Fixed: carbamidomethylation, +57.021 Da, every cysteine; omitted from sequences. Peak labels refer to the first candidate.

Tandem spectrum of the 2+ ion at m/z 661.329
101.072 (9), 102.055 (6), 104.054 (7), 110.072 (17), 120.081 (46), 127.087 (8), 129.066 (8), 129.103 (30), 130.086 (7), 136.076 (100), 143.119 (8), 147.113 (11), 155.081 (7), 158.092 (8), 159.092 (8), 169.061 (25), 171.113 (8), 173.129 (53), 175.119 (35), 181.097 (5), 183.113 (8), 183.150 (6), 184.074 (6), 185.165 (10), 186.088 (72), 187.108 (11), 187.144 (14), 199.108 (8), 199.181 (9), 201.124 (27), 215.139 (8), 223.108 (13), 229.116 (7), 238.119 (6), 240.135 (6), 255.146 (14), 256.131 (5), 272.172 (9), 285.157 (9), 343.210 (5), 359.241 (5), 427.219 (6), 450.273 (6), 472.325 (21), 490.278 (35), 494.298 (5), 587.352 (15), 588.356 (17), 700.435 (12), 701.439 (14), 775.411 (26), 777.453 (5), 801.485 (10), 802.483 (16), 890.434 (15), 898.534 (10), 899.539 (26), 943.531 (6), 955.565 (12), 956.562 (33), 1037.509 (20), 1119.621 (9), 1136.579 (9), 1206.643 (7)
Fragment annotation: y1 +R 175.119, y2 +P 272.172, y3 +A 343.210, y4 +F 490.278, y7 +IGD 775.411, y8 +D 890.434, y9 +F 1037.509, y10 +V 1136.579, b2 +GQ 186.088, b3 +V 285.157, y2-17 255.146, b2-17 169.061, a2 158.092, Q immonium 101.072, F immonium 120.081
Hits:
1. GQVFDIGDFAPR (firm)
Intensity explained: 34%; Protein match: chitin synthase (chs-5, Q7RVP6); Protein positions: 963-974; Protein's organism: Neurospora crassa; Residues the ladder does not order: G1-Q2, I6-D8

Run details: The sample under study is from Neurospora crassa. Sample details: strain: FGSC 2489; genotype: wild type; medium: Vogel's salts, pre-grown on 2% sucrose; treatment: D-galacturonic acid + L-rhamnose; dose: 1 mM each; time: 2 minute. The sample was digested using trypsin. Instrument of acquisition: Q Exactive.